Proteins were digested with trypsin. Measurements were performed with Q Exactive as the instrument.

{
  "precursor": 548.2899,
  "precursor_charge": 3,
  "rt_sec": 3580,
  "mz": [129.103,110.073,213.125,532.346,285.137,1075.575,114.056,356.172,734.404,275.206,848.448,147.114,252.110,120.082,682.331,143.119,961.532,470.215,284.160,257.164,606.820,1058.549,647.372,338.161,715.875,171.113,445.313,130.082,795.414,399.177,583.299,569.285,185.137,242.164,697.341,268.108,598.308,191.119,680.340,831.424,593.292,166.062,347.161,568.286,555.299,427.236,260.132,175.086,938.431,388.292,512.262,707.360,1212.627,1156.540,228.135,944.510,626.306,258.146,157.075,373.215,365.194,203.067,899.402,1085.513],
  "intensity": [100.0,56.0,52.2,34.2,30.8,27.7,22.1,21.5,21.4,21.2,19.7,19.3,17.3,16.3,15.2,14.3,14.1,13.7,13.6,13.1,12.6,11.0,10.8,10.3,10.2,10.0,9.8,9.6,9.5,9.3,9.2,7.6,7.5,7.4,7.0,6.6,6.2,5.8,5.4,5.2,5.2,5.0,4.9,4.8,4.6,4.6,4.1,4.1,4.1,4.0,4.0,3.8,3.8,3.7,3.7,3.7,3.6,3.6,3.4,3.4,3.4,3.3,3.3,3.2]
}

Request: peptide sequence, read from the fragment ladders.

With m/z 548.2899 and charge 3+, the precursor has a neutral mass of 1641.848 Da.

y fragments, read from the C-terminus, starting with one water and one proton (19.018):
y1 147.114: +128.096 = K
y2 275.206: +128.092 = K
y3 388.292: +113.086 = L/I
y4 445.313: +57.021 = G
y5 532.346: +87.033 = S
y6 647.372: +115.026 = D
y7 734.404: +87.032 = S
y8 848.448: +114.044 = N
y9 961.532: +113.084 = L/I
y10 1075.575: +114.043 = N
y11 1212.627: +137.052 = H
From: last y ion; to: whole peptide (MH+); difference: 430.23 = residues left unassigned

b series, read from the N-terminus, beginning at a proton (1.007):
b1 114.056: +113.049 = A with the terminal +42.01
b2 213.125: +99.069 = V
b3 284.160: +71.035 = A
b5 568.286: +284.126 = a mass that would fit F + H
b6 682.331: +114.045 = N
b7 795.414: +113.083 = L/I

From b 284.160, y 1212.627 and the neutral mass: 147.08 = F

Peptide match (ac)-AVAFHNLNSDSGLKK; calc. mass 1641.847 Da. The mass differences alone cannot distinguish L from I.

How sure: very strong, 99%
Matched peaks:
110.07 immonium H
114.06 b1
120.08 immonium F
129.10 y1-H2O
143.12 int VA-CO
147.11 y1
171.11 int VA
203.07 int SD
213.13 b2
228.14 int NL
252.11 int HN
258.15 int SGL
275.21 y2
284.16 b3
285.14 int FH
356.17 int AFH
365.19 int HNL
388.29 y3
399.18 int FHN
445.31 y4
470.22 int AFHN
512.26 int FHNL
532.35 y5
568.29 b5
598.31 y11-NH3^2
606.82 y11^2
647.37 y6
682.33 b6
707.36 y13-NH3^2
715.88 y13^2
734.40 y7
795.41 b7
831.42 y8-NH3
848.45 y8
944.51 y9-NH3
961.53 y9
1058.55 y10-NH3
1075.58 y10
1212.63 y11